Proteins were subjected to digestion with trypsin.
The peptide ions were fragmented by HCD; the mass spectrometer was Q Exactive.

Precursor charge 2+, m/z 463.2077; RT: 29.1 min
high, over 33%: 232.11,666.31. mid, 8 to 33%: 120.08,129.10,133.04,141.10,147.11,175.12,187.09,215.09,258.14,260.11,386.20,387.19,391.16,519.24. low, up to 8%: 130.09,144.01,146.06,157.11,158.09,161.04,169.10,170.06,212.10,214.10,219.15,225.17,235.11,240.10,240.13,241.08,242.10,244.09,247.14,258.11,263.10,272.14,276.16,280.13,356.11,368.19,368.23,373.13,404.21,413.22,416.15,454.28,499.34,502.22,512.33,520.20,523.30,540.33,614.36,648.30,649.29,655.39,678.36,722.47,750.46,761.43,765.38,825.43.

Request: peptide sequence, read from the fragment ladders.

The precursor m/z of 463.2077 at charge 2+ translates to a neutral mass of 924.401 Da.

y ladder as read from the C-terminus, with water plus a proton (19.018) as the base:
y1 147.11: +128.09 = K
y2 276.16: +129.05 = E
y3 404.21: +128.05 = Q
y4 519.24: +115.03 = D
y5 666.31: +147.07 = F
y6 765.38: +99.07 = V
Between the last y ion and the whole peptide (MH+): 160.03 = C(+57.02)

The peptide assignment is C(+57.02)VFDQEK, for which the calculated mass is 924.401 Da.

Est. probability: 0.99
Marked peaks:
* 120.08 = Imm-F
* 129.10 = y1-H2O
* 130.09 = y1-NH3
* 133.04 = a1
* 147.11 = y1
* 219.15 = internal VF-CO
* 232.11 = a2
* 235.11 = internal FD-CO
* 240.10 = internal QE-H2O
* 242.10 = b2-H2O
* 244.09 = internal DQ
* 247.14 = internal VF
* 258.11 = internal QE
* 258.14 = y2-H2O
* 260.11 = b2
* 263.10 = internal FD
* 276.16 = y2
* 386.20 = y3-H2O
* 387.19 = y3-NH3
* 391.16 = internal FDQ
* 404.21 = y3
* 502.22 = y4-NH3
* 519.24 = y4
* 520.20 = internal FDQE
* 648.30 = y5-H2O
* 649.29 = y5-NH3
* 666.31 = y5
* 765.38 = y6